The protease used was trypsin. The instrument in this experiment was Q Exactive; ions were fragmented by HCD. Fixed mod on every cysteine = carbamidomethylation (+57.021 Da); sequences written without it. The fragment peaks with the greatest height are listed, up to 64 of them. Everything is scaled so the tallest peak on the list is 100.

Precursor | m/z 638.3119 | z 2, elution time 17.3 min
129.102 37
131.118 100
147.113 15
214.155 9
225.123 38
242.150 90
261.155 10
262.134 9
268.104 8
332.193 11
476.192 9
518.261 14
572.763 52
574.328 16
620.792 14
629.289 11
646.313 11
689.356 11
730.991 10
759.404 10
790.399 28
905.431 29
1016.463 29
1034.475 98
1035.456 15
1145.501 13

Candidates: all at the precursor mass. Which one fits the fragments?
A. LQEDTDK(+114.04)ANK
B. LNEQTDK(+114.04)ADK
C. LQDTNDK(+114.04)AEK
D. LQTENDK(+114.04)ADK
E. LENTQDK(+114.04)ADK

A

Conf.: very high, 99%
Ions assigned: 129.10 [y(1)-H2O], 147.11 [y(1)], 214.16 [a(2)], 225.12 [b(2)-NH3], 242.15 [b(2)], 261.16 [y(2)], 332.19 [y(3)], 572.76 [y(9)-H2O++], 574.33 [y(4)], 689.36 [y(5)], 790.40 [y(6)], 905.43 [y(7)], 1016.46 [y(8)-H2O], 1034.48 [y(8)], 1145.50 [y(9)-NH3]